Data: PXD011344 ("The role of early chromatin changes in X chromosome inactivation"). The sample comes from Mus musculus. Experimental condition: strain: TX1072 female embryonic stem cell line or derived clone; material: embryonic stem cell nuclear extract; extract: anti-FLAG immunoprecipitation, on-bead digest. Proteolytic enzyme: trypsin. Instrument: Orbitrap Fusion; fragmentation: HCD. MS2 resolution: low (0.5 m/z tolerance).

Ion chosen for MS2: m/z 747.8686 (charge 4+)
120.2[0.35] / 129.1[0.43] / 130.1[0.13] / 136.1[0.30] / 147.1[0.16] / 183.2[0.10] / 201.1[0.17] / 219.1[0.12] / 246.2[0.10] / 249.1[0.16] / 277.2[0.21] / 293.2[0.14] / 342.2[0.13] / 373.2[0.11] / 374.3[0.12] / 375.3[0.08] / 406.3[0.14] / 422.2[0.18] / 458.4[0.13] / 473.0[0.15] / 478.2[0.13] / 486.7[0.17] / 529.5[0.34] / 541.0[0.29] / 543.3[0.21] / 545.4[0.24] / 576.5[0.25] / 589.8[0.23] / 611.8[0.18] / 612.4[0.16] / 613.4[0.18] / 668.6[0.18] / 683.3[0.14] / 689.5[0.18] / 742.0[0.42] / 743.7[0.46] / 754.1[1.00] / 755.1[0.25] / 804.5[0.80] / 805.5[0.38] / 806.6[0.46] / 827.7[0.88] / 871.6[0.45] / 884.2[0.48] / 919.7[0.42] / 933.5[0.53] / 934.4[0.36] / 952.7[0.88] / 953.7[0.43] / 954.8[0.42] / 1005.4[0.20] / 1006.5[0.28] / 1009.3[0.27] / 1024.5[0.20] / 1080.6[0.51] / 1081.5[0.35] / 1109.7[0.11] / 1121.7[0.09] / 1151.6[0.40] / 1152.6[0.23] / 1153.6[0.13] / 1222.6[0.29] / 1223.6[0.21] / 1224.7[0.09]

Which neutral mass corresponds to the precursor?
2987.445 Da, i.e. (m/z − 1.00728) × 4.

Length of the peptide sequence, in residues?
27 residues long.

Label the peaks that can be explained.
immonium F (120.2) | y1-H2O (129.1) | immonium Y (136.1) | y1 (147.1) | y2 (246.2) | b3 (373.2) | y3 (374.3) | b8++ (422.2) | b9++ (486.7) | y10++ (541.0) | b10++ (543.3) | y5 (545.4) | y11++ (576.5) | b15+++ (589.8) | b5-NH3 or b16+++ (613.4) | y13++ (668.6) | b6-H2O (683.3) | b12++ (689.5) | y14++ (742.0) | parent-H2O++++ (743.7) | b13++ (754.1) | y8 (804.5) | y8 isotope (805.5) | y15++ (806.6) | b14++ (827.7) | b15++ (884.2) | b16++ (919.7) | y9 (933.5) | y9 isotope (934.4) | y17++ (952.7) | y18++ (1009.3) | y10 (1080.6) | y10 isotope (1081.5) | b20++ (1121.7) | y11 (1151.6) | y11 isotope (1152.6) | y12 (1222.6) | y12 isotope (1223.6)

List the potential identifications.
KEDEKAAAEIYEEFLAAFEGSDGNKVK
Certainty: high
Not ruled out: none close